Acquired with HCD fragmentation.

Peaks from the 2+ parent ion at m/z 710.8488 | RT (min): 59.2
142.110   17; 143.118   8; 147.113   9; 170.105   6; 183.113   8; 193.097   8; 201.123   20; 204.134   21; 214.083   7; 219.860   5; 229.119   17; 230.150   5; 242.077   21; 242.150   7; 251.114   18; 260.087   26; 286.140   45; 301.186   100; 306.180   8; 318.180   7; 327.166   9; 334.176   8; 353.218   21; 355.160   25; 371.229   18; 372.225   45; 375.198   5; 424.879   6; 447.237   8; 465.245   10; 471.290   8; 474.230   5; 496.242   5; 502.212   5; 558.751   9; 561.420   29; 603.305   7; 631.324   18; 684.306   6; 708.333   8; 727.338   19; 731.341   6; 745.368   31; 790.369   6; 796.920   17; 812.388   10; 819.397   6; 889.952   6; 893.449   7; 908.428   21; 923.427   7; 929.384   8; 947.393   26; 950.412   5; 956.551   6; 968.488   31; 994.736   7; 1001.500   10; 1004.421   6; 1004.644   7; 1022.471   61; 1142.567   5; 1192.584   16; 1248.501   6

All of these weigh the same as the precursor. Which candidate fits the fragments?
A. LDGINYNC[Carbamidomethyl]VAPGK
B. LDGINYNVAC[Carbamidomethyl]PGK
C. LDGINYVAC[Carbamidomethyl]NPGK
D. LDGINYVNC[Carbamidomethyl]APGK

A, sequence LDGINYNC[Carbamidomethyl]VAPGK. Looking at matched b and y ions, we get 14 for A, 11 for B, 9 for C and 10 for D.

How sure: 0.99
Ion assignments: [(147.113, "y1+"), (201.123, "a2+"), (204.134, "y2+"), (229.119, "b2+"), (286.140, "b3+"), (301.186, "y3+"), (372.225, "y4+"), (471.290, "y5+"), (496.242, "b5-NH3+"), (631.324, "y6+"), (745.368, "y7+"), (790.369, "b7+"), (908.428, "y8+"), (950.412, "b8+"), (1022.471, "y9+"), (1192.584, "y11+")]